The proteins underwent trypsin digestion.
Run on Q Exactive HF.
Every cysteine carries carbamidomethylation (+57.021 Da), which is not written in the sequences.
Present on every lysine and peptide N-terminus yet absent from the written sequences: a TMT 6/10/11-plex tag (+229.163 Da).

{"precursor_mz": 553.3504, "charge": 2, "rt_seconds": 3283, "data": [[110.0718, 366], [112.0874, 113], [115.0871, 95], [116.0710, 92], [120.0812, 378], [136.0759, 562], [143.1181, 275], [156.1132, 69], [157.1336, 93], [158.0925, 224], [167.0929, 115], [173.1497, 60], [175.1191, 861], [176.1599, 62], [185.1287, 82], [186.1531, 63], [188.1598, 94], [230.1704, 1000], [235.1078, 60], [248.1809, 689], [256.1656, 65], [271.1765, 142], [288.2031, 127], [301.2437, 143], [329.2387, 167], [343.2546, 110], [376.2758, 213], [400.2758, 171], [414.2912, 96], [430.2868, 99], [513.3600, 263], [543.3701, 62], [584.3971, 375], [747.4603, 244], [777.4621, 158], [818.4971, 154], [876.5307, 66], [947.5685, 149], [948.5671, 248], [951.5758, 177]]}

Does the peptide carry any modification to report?
Nope.

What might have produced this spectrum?
VALAYALR
Confidence in the match: 99%

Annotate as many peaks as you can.
mz,ion
175.1191,y1
288.2031,y2
777.4621,y7
329.2387,b1
400.2758,b2
513.3600,b3
584.3971,b4
747.4603,b5
818.4971,b6
158.0925,y1-NH3
271.1765,y2-NH3
301.2437,a1
157.1336,int(AL-CO)
185.1287,int(AL)
235.1078,int(AY)
256.1656,int(ALA)
112.0874,Imm-R-NH3
136.0759,Imm-Y
230.1704,cleaved tag

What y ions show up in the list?
y1, y2 and y7.

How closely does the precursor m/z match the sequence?
Against the calculated m/z of 553.3502, the error is +0.4 ppm.